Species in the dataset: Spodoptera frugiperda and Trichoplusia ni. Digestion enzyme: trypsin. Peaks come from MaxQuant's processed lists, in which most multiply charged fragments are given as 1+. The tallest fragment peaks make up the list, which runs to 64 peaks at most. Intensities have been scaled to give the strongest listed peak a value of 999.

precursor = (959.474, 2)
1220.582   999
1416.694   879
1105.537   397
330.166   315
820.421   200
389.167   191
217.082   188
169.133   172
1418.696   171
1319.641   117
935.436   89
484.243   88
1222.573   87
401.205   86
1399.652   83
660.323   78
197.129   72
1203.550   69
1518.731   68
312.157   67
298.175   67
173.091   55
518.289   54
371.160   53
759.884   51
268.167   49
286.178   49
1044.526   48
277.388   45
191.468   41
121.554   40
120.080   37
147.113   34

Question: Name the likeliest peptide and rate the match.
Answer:
1. TDIATPVN[Deamidated]GLDSNTNSAVK [98%]

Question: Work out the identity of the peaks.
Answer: 147.113 y(1), 169.133 int PV-CO, 173.091 int AT, 197.129 int PV, 217.082 b(2), 268.167 int IAT-H2O, 286.178 int IAT, 298.175 int TPV, 312.157 b(3)-H2O, 330.166 b(3), 401.205 b(4), 484.243 b(5)-H2O, 518.289 y(5), 660.323 y(13)++, 820.421 y(8), 935.436 y(9), 1105.537 y(11), 1203.550 y(12)-NH3, 1220.582 y(12), 1319.641 y(13), 1399.652 y(14)-NH3, 1416.694 y(14)

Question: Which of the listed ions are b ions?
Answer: b2, b3 and b4.

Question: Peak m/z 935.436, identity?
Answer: You are looking at y(9) at m/z 935.436, which corresponds to the last 9 residues (DSNTNSAVK), charge 1+.

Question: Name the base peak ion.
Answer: The peak at m/z 1220.582 is y(12): the last 12 residues (NGLDSNTNSAVK), charge 1+.

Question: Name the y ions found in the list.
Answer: y1, y5, y8, y9, y11, y12, y13 and y14.